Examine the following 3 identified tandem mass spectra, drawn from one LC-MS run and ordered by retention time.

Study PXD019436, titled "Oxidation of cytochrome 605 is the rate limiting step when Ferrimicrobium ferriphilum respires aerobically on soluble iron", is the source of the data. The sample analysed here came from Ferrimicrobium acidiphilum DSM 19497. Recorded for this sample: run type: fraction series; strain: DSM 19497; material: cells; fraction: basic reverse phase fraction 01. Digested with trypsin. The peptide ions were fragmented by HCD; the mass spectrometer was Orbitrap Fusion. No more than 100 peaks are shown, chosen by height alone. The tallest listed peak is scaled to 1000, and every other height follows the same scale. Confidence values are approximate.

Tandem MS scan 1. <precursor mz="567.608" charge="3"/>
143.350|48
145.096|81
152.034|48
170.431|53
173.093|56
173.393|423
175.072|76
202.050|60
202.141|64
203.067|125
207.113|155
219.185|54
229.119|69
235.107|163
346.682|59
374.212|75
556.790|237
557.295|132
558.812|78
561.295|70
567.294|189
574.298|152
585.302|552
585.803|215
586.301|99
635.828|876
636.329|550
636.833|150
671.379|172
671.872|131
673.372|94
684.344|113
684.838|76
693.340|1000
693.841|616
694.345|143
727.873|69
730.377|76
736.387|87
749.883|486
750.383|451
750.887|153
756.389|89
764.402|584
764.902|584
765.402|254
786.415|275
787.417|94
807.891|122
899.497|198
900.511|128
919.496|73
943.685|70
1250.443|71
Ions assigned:
a2+	175.072
b2+	203.067
internal DL	229.119
y9++	556.790
y9++ isotope	557.295
y10++	585.302
y10++ isotope	585.803
y10++ 2nd isotope	586.301
y11++	635.828
y11++ isotope	636.329
y11++ 2nd isotope	636.833
y12++	693.340
y12++ isotope	693.841
y12++ 2nd isotope	694.345
y6+	730.377
y13++	749.883
y13++ isotope	750.383
y13++ 2nd isotope	750.887
Putative peptide: SDLDTGPERPLESER
ID confidence: 0.90
PTMs: none | Explained intensity: 54% | Backbone bonds with an ion: 6 of 14 | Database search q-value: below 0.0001 | Precursor neutral mass: 1699.802 Da

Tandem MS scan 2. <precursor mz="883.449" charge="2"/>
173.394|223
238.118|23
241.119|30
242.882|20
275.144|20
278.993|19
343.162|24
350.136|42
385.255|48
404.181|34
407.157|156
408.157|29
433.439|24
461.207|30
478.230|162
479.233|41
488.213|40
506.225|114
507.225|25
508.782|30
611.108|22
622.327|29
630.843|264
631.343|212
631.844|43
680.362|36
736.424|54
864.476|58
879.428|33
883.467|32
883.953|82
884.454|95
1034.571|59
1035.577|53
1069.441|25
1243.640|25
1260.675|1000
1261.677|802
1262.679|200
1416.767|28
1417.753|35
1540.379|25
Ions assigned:
b3+	350.136
y3+	385.255
b4+	407.157
b4+ isotope	408.157
a5+	478.230
a5+ isotope	479.233
b5-H2O+	488.213
b5+	506.225
b5+ isotope	507.225
y11-NH3++	622.327
y11++	630.843
y11++ isotope	631.343
y11++ 2nd isotope	631.844
y6+	736.424
y7+	864.476
y9+	1034.571
y9+ isotope	1035.577
y11-NH3+	1243.640
y11+	1260.675
y11+ isotope	1261.677
y11+ 2nd isotope	1262.679
y13+	1416.767
Putative peptide: GEYGVPEGLQFGFPIR
ID confidence: 0.90
PTMs: none | Explained intensity: 80% | Backbone bonds with an ion: 7 of 15 | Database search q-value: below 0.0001 | Precursor neutral mass: 1764.883 Da

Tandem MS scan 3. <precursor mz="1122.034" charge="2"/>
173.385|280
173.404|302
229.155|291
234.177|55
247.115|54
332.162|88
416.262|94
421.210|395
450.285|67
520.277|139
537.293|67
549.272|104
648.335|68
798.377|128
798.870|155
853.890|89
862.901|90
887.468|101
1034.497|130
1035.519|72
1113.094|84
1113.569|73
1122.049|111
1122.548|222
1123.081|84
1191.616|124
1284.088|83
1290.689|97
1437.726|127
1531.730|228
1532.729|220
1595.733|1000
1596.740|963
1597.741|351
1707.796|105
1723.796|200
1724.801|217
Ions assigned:
b3-H2O+	332.162
y4+	416.262
b4+	421.210
b5+	520.277
b6+	648.335
y13++	798.377
y14-NH3++	853.890
y8+	887.468
y13-CH4SO+	1531.730
y13-CH4SO+ isotope	1532.729
y13+	1595.733
y13+ isotope	1596.740
y13+ 2nd isotope	1597.741
y14+	1723.796
y14+ isotope	1724.801
Putative peptide: VSYAVQPDWYM[Oxidation]GWLDGALR
ID confidence: 0.90
PTMs: oxidation on M11 | Explained intensity: 61% | Backbone bonds with an ion: 5 of 18 | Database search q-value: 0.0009 | Precursor neutral mass: 2242.053 Da